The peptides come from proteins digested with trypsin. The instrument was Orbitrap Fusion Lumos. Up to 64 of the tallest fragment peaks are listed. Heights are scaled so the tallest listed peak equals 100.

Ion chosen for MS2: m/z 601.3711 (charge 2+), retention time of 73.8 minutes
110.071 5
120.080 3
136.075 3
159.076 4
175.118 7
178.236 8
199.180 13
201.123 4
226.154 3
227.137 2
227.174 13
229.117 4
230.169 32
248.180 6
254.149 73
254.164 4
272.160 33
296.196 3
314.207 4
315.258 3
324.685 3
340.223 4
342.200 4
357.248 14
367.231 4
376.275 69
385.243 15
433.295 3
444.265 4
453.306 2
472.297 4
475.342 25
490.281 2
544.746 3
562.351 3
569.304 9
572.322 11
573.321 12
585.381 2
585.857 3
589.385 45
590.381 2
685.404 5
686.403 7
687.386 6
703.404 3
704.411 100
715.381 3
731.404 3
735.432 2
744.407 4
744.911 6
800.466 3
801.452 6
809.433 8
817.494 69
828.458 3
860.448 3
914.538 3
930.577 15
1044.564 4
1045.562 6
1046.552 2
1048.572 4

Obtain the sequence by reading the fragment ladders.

Precursor (2+) at m/z 601.3711: neutral mass 1200.728 Da.

y series, C-terminal end first, starting from the mass of water plus a proton (19.018):
y1 376.275: +357.257 = K(+229.16)
y2 475.342: +99.067 = V
y3 589.385: +114.043 = N
y4 704.411: +115.026 = D
y5 817.494: +113.083 = L/I
y6 930.577: +113.083 = L/I
Taking the last y ion from MH+ leaves 271.16 = a stretch that the mass alone does not identify

b series, N-terminal residue first, counted from a proton (1.007):
b2 159.076: +158.069 = a gap that fits A + S, or G + T (order open)
b3 272.160: +113.084 = L/I
b4 385.243: +113.083 = L/I

What the steps support is [158.069 Da]LLLDNVK[TMT6plex]; they leave the rest open. Mass does not tell L from I, so L stands for either.

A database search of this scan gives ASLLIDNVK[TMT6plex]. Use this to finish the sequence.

158.069 Da is AS, whose residues add up to 158.069.
Its calculated mass is 1200.728 Da, and the precursor gives 1200.728.

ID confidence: secure
Interpreted peaks: 159.08 -> b2; 199.18 -> int(LL-CO); 201.12 -> int(SL); 227.17 -> int(LL); 229.12 -> int(ID); 230.17 -> tag ion; 254.15 -> b3-H2O; 272.16 -> b3; 296.20 -> int(SLL-H2O); 314.21 -> int(SLL); 342.20 -> int(LID); 357.25 -> a4; 367.23 -> b4-H2O; 376.28 -> y1; 385.24 -> b4; 475.34 -> y2; 589.39 -> y3; 686.40 -> y4-H2O; 687.39 -> y4-NH3; 704.41 -> y4; 800.47 -> y5-NH3; 809.43 -> b8-NH3; 817.49 -> y5; 930.58 -> y6